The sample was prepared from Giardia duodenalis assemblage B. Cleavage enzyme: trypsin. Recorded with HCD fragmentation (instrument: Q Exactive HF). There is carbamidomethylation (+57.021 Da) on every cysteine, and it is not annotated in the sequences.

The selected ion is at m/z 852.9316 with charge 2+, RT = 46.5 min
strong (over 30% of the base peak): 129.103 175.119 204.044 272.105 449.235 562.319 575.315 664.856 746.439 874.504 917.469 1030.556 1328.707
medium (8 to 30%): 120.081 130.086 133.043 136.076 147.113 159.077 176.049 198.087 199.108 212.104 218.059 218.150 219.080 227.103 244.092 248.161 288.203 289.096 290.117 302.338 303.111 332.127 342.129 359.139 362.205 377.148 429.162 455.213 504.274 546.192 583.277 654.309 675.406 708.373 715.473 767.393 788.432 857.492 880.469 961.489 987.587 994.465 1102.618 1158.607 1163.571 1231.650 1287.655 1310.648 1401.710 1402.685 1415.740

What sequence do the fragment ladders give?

Neutral mass 1703.849 Da (precursor m/z 852.9316, 2+).

Start at 19.018 (water plus a proton) and follow the y series from the C-terminus:
y1 147.113: +128.095 = K
y2 248.161: +101.048 = T
y3 362.205: +114.044 = N
y4 449.235: +87.030 = S
y5 562.319: +113.084 = L/I
y6 675.406: +113.087 = L/I
y7 746.439: +71.033 = A
y8 874.504: +128.065 = Q
y9 987.587: +113.083 = L/I
y10 1102.618: +115.031 = D
y11 1231.650: +129.032 = E
y12 1328.707: +97.057 = P
y13 1415.740: +87.033 = S
From the last y ion to the whole peptide (MH+): 289.12 = residues left unassigned

b ladder as read from the N-terminus, with a proton (1.007) as the base:
b2 159.077: +158.070 = tentatively A + S, or G + T, order unknown
b3 290.117: +131.040 = M
b4 377.148: +87.031 = S

Result: [158.070 Da]MSPEDLQALLSNTK, incomplete where a mass is shown. Mass does not tell L from I, so L stands for either.

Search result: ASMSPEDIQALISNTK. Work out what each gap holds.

158.070 = AS (calculated 158.069)
Its calculated mass is 1703.840 Da, and the precursor gives 1703.849.

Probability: 99%
Marked peaks: 129.103 y1-18, 130.086 y1-17, 147.113 y1, 159.077 b2, 199.108 internal PE-28, 219.080 internal SM, 227.103 internal PE, 248.161 y2, 272.105 b3-18, 290.117 b3, 342.129 internal PED, 359.139 b4-18, 362.205 y3, 377.148 b4, 429.162 internal SPED, 449.235 y4, 455.213 internal PEDI, 562.319 y5, 583.277 internal PEDIQ, 654.309 internal PEDIQA, 664.856 y12(2+), 675.406 y6, 708.373 y13(2+), 746.439 y7, 874.504 y8, 987.587 y9, 1102.618 y10, 1231.650 y11, 1328.707 y12, 1415.740 y13